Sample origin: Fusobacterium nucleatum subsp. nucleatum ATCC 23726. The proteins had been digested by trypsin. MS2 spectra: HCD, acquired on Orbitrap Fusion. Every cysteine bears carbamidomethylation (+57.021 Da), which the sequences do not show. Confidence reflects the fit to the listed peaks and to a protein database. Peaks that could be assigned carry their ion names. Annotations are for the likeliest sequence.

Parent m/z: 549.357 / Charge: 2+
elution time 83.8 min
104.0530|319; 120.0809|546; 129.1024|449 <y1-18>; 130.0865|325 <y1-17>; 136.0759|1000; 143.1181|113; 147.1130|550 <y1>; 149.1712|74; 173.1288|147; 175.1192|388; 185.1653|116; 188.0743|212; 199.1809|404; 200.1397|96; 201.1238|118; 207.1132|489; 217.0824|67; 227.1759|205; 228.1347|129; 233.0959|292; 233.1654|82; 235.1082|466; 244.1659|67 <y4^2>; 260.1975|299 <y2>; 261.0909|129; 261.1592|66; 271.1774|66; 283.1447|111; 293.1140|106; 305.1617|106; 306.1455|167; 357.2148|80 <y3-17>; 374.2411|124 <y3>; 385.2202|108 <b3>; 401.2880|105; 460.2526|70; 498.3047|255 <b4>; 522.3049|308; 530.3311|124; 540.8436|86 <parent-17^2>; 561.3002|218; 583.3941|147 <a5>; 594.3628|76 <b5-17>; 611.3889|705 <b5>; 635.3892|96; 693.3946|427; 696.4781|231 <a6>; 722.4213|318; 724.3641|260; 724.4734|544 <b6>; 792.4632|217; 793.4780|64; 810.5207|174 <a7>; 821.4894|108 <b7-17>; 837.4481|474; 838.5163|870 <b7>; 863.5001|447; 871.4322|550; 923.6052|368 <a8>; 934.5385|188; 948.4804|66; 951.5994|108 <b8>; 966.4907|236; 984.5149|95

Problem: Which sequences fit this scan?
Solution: RVELLLNLK
Probability: 99%